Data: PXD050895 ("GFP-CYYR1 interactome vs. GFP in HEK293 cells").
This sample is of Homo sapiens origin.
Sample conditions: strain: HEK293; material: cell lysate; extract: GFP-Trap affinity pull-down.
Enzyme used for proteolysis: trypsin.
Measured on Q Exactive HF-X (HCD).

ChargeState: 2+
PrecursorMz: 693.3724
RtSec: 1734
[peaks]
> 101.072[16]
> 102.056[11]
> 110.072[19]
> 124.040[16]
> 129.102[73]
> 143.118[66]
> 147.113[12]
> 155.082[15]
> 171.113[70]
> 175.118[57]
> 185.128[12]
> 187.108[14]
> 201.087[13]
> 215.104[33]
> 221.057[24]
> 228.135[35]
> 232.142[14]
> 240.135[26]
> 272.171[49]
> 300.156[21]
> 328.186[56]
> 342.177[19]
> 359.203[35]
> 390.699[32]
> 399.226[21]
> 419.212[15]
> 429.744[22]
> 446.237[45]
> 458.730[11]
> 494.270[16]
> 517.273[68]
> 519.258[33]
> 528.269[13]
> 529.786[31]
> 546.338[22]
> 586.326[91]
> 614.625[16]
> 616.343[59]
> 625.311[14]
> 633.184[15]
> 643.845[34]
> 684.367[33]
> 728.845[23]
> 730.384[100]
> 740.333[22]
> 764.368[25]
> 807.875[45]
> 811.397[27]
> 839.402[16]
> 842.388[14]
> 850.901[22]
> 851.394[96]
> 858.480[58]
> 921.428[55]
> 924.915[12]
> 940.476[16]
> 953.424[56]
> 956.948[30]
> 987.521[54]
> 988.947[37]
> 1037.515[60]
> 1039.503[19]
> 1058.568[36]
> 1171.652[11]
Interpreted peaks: 175.12 is y1, 359.20 is y3, 446.24 is y4, 517.27 is y5, 616.34 is y6, 730.38 is y7, 858.48 is y8, 429.74 is y8²⁺, 987.52 is y9, 494.27 is y9²⁺, 1058.57 is y10, 529.79 is y10²⁺, 1171.65 is y11, 586.33 is y11²⁺, 643.85 is y12²⁺, 215.10 is b2, 328.19 is b3, 399.23 is b4, 528.27 is b5, 342.18 is y3-NH3, 300.16 is y6-NH3²⁺, 187.11 is a2, 684.37 is prec-H2O²⁺, 143.12 is int VA-CO, 171.11 is int VA, 185.13 is int LA, 201.09 is int AE, 102.06 is Imm-E
Call: VDLAEKNVASPSR
Confidence in the match: 99%
Alternative assignments: none found
Mods: none; Chemical formula: C58H100N18O21; Calculated monoisotopic mass: 1384.7310 Da; Intensity explained: 52%; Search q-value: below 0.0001
Likely co-fragmented peptide: AGPAKEQEPMPTVDSHEPR [z=3] - 272.17 is y2, 625.31 is y5, 740.33 is y6, 811.40 is b8, 839.40 is y7